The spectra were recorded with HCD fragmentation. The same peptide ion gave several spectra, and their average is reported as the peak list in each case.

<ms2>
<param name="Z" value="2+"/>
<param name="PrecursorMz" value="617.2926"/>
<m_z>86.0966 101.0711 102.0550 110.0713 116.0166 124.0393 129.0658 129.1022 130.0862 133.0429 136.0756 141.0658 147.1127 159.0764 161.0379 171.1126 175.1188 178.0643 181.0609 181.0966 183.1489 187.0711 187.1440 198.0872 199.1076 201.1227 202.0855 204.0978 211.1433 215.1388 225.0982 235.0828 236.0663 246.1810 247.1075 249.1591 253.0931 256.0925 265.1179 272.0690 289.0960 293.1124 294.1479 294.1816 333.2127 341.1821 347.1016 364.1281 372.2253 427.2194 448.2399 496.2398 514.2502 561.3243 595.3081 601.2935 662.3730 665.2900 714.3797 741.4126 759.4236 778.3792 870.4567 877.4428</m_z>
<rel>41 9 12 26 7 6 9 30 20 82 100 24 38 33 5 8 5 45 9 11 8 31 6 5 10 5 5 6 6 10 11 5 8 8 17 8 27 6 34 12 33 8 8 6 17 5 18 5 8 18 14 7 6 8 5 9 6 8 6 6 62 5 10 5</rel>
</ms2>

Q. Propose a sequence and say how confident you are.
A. GEC(+57.02)QPTLDSVK
Probability correct: 0.99
Other contenders: none

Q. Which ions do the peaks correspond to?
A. 147.1127 (y1 +K), 246.1810 (y2 +V), 333.2127 (y3 +S), 448.2399 (y4 +D), 561.3243 (y5 +L), 662.3730 (y6 +T), 759.4236 (y7 +P), 187.0711 (b2 +GE), 347.1016 (b3 +C(+57.02)), 129.1022 (y1-H2O), 130.0862 (y1-NH3), 741.4126 (y7-H2O), 870.4567 (y8-NH3), 159.0764 (a2), 427.2194 (int PTLD), 514.2502 (int PTLDS), 86.0966 (immonium L/I), 101.0711 (immonium Q), 102.0550 (immonium E), 133.0429 (immonium C(cam))

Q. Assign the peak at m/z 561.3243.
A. Ion: y5. m/z: 561.3243. Corresponds to the last 5 residues (LDSVK), charge 1+.

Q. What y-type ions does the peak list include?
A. y1, y2, y3, y4, y5, y6 and y7.

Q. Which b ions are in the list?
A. b2 and b3.